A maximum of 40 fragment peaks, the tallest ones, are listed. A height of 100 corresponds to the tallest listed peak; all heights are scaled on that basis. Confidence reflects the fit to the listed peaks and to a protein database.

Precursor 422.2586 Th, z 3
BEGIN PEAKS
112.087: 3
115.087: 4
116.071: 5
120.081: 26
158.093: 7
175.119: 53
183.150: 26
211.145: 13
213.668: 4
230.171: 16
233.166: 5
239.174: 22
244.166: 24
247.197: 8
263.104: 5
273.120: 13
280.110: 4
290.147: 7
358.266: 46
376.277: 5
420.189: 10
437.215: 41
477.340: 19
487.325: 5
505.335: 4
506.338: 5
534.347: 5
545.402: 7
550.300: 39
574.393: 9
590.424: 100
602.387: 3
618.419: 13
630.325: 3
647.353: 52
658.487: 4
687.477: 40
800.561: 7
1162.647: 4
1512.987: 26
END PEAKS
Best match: (tmt)-KFLPLFDR (confidence 0.95)
Modifications: a TMT 6/10/11-plex tag on the N-terminus
Monoisotopic mass: 1263.7542 Da
Precursor mass error: -0.2 ppm
Bond coverage: 7 of 7
Measured neutral mass: 1263.754 Da
Order not fixed by the main ion series: none
Fragment assignments:
| m/z | ion |
|---|---|
| 175.119 | y1+ |
| 290.147 | y2+ |
| 437.215 | y3+ |
| 550.300 | y4+ |
| 647.353 | y5+ |
| 358.266 | b1+ |
| 505.335 | b2+ |
| 618.419 | b3+ |
| 158.093 | y1-NH3+ |
| 273.120 | y2-NH3+ |
| 420.189 | y3-NH3+ |
| 630.325 | y5-NH3+ |
| 487.325 | b2-H2O+ |
| 244.166 | b2-H2O++ |
| 477.340 | a2+ |
| 590.424 | a3+ |
| 183.150 | internal-LP-CO |
| 211.145 | internal-LP |
| 263.104 | internal-FD |
| 112.087 | immonium R-NH3 |
| 120.081 | immonium F |
| 230.171 | tag ion |

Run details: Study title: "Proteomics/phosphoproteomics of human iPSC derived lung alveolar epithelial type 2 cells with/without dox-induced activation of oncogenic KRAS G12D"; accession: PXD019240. The origin of the sample is Homo sapiens. Conditions of this sample: strain: iPSC line with NKX2-1 GFP and SFTPC tdTomato reporters; material: iPSC-derived alveolar epithelial type 2 cells; genotype: doxycycline-inducible KRAS G12D in AAVS1; extract: whole proteome; tmt mix: doxycycline vs vehicle. Enzyme: trypsin. MS/MS acquired on Q Exactive HF-X. Processing: isotope clusters collapsed and converted to charge 1; other peaks left as measured.